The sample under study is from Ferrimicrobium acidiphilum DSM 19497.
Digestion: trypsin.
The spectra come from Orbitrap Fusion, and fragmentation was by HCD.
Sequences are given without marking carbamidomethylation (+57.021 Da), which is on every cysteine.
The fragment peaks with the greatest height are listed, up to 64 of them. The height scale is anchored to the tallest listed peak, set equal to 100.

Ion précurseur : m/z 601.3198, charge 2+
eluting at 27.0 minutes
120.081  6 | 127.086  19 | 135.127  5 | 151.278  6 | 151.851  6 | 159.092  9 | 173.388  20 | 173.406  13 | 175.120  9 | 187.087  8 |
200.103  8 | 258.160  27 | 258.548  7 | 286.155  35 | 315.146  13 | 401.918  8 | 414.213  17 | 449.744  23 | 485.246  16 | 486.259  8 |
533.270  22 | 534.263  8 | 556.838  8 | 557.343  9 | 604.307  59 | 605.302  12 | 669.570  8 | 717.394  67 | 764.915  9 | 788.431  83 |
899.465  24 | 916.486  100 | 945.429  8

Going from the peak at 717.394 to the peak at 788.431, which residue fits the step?
Subtraction gives 71.037, which matches the residue mass of alanine (A) (71.037).

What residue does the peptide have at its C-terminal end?
Arginine (R)

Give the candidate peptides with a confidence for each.
* VWQAIATAGER [0.99]

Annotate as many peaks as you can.
y(9) 916.486
y(8) 788.431
y(7) 717.394
y(6) 604.307
b(2) 286.155
a(2) 258.160
y(9)-17 899.465
y(9)-18^2 449.744
y(5) 533.270
b(3) 414.213
b(4) 485.246
internal WQ 315.146
y(1) 175.120
imm(W) 159.092
internal QA 200.103